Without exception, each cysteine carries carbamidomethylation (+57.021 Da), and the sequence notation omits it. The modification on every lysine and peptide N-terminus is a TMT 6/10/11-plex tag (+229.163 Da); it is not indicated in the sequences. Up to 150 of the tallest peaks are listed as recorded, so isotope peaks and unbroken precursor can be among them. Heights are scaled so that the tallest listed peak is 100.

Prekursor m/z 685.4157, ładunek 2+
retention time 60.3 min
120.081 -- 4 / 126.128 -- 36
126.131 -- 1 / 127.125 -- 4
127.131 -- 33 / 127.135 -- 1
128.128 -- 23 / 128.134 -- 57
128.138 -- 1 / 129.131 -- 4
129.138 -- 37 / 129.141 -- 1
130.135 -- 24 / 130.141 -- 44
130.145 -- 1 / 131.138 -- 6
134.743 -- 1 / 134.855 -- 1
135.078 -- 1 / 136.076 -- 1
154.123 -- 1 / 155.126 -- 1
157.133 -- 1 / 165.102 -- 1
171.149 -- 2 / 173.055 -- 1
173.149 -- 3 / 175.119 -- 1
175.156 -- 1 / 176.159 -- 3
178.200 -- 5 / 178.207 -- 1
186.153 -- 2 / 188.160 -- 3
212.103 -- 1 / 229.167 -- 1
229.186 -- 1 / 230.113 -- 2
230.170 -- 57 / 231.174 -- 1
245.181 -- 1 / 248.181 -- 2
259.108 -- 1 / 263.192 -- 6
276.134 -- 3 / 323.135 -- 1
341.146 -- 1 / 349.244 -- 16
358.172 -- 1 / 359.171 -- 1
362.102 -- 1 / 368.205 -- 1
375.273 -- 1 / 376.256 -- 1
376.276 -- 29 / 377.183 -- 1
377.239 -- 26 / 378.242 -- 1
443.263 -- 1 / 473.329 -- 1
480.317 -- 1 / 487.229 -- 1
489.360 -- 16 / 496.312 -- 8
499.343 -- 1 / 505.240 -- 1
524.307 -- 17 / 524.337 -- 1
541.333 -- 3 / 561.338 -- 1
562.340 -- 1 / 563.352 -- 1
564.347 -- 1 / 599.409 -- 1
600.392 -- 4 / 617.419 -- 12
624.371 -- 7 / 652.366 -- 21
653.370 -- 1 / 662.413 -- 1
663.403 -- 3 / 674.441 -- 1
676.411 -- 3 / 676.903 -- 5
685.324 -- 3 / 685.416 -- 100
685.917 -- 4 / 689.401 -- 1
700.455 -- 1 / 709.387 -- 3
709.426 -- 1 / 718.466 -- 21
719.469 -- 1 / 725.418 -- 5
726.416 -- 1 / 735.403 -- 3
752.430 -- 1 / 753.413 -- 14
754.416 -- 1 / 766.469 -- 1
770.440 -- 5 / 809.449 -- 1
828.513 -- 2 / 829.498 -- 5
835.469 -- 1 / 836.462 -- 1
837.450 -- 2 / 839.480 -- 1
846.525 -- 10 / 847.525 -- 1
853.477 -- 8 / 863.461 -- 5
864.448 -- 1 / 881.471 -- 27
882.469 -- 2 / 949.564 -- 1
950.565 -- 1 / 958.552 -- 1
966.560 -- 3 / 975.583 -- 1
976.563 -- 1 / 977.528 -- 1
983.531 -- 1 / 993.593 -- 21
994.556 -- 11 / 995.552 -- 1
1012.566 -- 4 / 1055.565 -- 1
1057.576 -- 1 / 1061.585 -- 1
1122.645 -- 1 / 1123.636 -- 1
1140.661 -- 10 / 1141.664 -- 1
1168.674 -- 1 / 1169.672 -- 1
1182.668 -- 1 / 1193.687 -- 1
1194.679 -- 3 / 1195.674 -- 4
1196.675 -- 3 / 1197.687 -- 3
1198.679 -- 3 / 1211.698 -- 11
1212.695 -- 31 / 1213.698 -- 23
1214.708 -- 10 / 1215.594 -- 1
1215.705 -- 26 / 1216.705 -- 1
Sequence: FFQTQIK 0.99
Modifications: only the fixed ones; Chemical formula: C60[13C]8H106N12[15N]2O15; Calculated monoisotopic mass: 1368.8171 Da; Intensity explained: 77%; Bond coverage: 6 of 6; Source protein: Long-chain-fatty-acid--CoA ligase 5 (Acsl5, Q8JZR0); Taxon: Mus musculus
Marked peaks:
120.081	Imm-F
126.128	reporter ion
126.131	reporter ion
127.125	reporter ion
127.131	reporter ion
127.135	reporter ion
128.128	reporter ion
128.134	reporter ion
128.138	reporter ion
129.131	reporter ion
129.138	reporter ion
129.141	reporter ion
130.135	reporter ion
130.141	reporter ion
130.145	reporter ion
131.138	reporter ion
212.103	int QT-H2O
230.113	int QT
230.170	cleaved tag
231.174	cleaved tag iso1
276.134	int FQ
349.244	a1
358.172	int QTQ
359.171	int FQT-H2O
376.276	y1
377.183	int FQT
377.239	b1
378.242	b1 iso1
489.360	y2
496.312	a2
505.240	int FQTQ
524.307	b2
599.409	y3-H2O
600.392	y3-NH3
617.419	y3
624.371	a3
652.366	b3
653.370	b3 iso1
676.411	parent-H2O++
676.903	parent-NH3++
685.416	parent++
685.917	parent++ iso1
700.455	y4-H2O
718.466	y4
719.469	y4 iso1
725.418	a4
726.416	a4 iso1
735.403	b4-H2O
753.413	b4
754.416	b4 iso1
828.513	y5-H2O
829.498	y5-NH3
846.525	y5
847.525	y5 iso1
853.477	a5
863.461	b5-H2O
864.448	b5-NH3
881.471	b5
882.469	b5 iso1
966.560	a6
975.583	y6-H2O
977.528	b6-NH3
993.593	y6
994.556	b6
995.552	b6 iso1

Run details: Sample origin: Mus musculus. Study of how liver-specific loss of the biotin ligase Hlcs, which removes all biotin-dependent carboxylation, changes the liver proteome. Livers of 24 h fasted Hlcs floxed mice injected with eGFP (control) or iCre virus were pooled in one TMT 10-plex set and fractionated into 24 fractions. Experimental condition: run type: fraction series; material: liver; genotype: Hlcs floxed; time: 24 h fasted; tmt mix: eGFP-injected control and iCre-injected Hlcs liver knockout; fraction: 24. The peptides come from proteins digested with trypsin. Fragmentation: HCD; instrument: Orbitrap Fusion Lumos.